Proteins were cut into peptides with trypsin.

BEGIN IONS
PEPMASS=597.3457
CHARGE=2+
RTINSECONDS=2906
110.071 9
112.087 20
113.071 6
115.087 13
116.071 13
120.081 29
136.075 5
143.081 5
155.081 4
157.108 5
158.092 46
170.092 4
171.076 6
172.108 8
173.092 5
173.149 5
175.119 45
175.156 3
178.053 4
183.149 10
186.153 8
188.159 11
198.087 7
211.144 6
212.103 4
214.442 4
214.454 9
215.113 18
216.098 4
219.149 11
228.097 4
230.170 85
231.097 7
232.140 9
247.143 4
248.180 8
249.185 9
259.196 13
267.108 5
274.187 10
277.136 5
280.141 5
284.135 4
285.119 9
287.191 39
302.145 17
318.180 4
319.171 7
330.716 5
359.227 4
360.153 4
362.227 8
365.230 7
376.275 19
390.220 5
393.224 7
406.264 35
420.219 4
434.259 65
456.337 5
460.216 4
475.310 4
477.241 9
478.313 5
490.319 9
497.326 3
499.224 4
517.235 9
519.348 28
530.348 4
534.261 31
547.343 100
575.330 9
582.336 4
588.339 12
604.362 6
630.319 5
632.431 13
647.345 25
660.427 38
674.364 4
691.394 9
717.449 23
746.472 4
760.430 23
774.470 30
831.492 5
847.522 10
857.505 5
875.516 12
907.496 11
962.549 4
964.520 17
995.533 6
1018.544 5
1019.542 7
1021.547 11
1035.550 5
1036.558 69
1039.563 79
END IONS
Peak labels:
y1 +R: 175.119
y2 +G: 232.140
y3 +S: 319.171
y4 +T: 420.219
y5 +G: 477.241
y6 +G: 534.261
y7 +I: 647.345
y8 +L: 760.430
y9 +F: 907.496
b1 +(+229.16)-G: 287.191
b2 +F: 434.259
b3 +L: 547.343
b4 +I: 660.427
b5 +G: 717.449
b6 +G: 774.470
b7 +T: 875.516
b8 +S: 962.549
y1-H2O: 157.108
y1-NH3: 158.092
y2-NH3: 215.113
y3-NH3: 302.145
y5-NH3: 460.216
y6-NH3: 517.235
y7-NH3: 630.319
b7-H2O: 857.505
a1: 259.196
a2: 406.264
a3: 519.348
a4: 632.431
a6: 746.472
a7: 847.522
precursor-H2O^2: 588.339
int GGT-H2O: 198.087
int GGT: 216.098
immonium R-NH3: 112.087
immonium F: 120.081
cleaved tag: 230.170
Top hit: (+229.16)-GFLIGGTSGR
P(correct): 99%
Modifications: a TMT 6/10/11-plex tag on the N-terminus | Elemental formula: C50[13C]4H89N14[15N]O15 | Explained intensity: 60% | Bond coverage: 9 of 9 | Precursor neutral mass: 1192.677 Da